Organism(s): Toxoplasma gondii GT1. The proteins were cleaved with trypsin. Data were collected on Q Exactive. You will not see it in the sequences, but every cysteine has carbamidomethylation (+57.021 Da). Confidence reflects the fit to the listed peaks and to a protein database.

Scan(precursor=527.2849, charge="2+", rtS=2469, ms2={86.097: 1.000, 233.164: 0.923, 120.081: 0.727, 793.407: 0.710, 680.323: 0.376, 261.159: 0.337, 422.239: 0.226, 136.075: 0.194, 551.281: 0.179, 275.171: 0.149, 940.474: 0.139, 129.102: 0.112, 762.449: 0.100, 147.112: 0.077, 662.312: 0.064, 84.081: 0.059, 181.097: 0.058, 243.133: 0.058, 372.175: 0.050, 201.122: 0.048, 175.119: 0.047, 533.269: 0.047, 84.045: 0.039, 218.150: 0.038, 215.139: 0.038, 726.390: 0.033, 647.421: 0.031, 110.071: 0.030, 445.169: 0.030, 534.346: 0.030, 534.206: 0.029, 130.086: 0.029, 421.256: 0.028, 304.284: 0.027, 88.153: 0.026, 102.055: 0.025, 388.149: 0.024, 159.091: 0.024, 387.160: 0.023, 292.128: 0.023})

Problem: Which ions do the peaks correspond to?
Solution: 147.112 y1+ +K | 218.150 y2+ +A | 275.171 y3+ +G | 422.239 y4+ +F | 551.281 y5+ +E | 680.323 y6+ +E | 793.407 y7+ +I | 940.474 y8+ +F | 261.159 b2+ +LF | 129.102 y1-H2O+ | 130.086 y1-NH3+ | 201.122 y2-NH3+ | 533.269 y5-H2O+ | 662.312 y6-H2O+ | 233.164 a2+ | 215.139 internal IE-CO | 243.133 internal IE | 372.175 internal IEE | 84.045 E-H2O immonium | 84.081 K-NH3 immonium | 86.097 L/I immonium | 102.055 E immonium | 120.081 F immonium

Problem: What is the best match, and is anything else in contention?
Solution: LFIEEFGAK, secure, 99%